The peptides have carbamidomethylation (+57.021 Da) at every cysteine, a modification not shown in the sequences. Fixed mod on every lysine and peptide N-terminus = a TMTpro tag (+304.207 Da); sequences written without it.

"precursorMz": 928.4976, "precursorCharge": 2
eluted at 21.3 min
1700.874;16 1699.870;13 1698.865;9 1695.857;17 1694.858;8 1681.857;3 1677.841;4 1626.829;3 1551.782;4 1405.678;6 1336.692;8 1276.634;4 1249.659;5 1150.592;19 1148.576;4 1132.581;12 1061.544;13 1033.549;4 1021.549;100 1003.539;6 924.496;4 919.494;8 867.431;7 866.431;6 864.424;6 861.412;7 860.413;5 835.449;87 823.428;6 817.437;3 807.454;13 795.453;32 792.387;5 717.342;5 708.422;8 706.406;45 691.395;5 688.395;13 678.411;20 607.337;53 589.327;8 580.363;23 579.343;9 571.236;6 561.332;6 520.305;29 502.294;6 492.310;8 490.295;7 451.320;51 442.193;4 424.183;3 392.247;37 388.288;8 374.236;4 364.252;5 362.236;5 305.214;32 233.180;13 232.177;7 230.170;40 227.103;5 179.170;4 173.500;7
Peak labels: 451.320 is y(1)+ | 580.363 is y(2)+ | 708.422 is y(3)+ | 795.453 is y(4)+ | 924.496 is y(5)+ | 1021.549 is y(6)+ | 1150.592 is y(7)+ | 1249.659 is y(8)+ | 1336.692 is y(9)+ | 392.247 is b(1)+ | 520.305 is b(2)+ | 607.337 is b(3)+ | 706.406 is b(4)+ | 835.449 is b(5)+ | 1061.544 is b(7)+ | 1148.576 is b(8)+ | 1276.634 is b(9)+ | 1405.678 is b(10)+ | 691.395 is y(3)-NH3+ | 1003.539 is y(6)-H2O+ | 1132.581 is y(7)-H2O+ | 502.294 is b(2)-H2O+ | 589.327 is b(3)-H2O+ | 688.395 is b(4)-H2O+ | 817.437 is b(5)-H2O+ | 364.252 is a(1)+ | 492.310 is a(2)+ | 579.343 is a(3)+ | 678.411 is a(4)+ | 807.454 is a(5)+ | 1033.549 is a(7)+ | 919.494 is parent-H2O++ | 227.103 is internal EP | 442.193 is internal PESQ | 571.236 is internal PESQE | 305.214 is cleaved tag
Possible sequences: {"SQSVEPESQEK": 0.99}
Elemental formula: C66[13C]14H132N16[15N]4O29 | Theoretical neutral mass: 1854.9820 Da | Precursor mass error: -0.7 ppm | Matched intensity: 75% | Bonds covered: 10 of 10

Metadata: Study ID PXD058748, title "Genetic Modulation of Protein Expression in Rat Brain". In terms of species, the sample is from Rattus norvegicus. Sample conditions: material: whole brain. Proteolysis was carried out with trypsin. Fragmentation by HCD; spectra measured on Orbitrap Fusion.